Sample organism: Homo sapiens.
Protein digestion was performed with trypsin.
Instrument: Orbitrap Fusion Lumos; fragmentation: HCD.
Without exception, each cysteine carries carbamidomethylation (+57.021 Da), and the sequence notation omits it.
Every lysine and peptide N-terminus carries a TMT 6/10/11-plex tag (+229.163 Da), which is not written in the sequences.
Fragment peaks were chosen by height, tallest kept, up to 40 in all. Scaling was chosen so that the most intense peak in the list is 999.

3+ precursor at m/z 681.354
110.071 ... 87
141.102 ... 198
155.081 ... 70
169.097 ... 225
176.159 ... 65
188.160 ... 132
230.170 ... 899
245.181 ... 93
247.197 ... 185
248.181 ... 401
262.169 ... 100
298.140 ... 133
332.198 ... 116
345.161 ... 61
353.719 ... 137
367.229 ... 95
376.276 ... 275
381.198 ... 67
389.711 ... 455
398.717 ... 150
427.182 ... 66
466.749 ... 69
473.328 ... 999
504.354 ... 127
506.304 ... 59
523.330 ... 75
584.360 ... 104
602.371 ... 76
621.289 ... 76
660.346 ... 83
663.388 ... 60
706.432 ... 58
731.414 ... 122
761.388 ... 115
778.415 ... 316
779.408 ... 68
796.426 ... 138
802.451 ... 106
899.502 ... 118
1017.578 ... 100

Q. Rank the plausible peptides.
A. HRAS(+79.97)DPGLPAEEPK
Confidence: secure

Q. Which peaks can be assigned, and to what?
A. y2 at 473.328, tag ion at 230.170, b5-H3PO4^2 at 389.711, b5-H3PO4 at 778.415, y1 at 376.276, PA internal at 169.097, PA-CO internal at 141.102, PAE internal at 298.140, y4 at 731.414, y6 at 899.502, b4-H3PO4^2 at 332.198, y5 at 802.451, y3-H2O at 584.360, b2^2 at 262.169, b1 at 367.229, imm. H at 110.071, y3 at 602.371, b2 at 523.330, PG internal at 155.081, b7-H3PO4^2 at 466.749, PAEE internal at 427.182, b4-H3PO4 at 663.388, b2-NH3 at 506.304

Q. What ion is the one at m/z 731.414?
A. The signal at m/z 731.414 corresponds to y4, namely the last 4 residues (EEPK), charge 1+.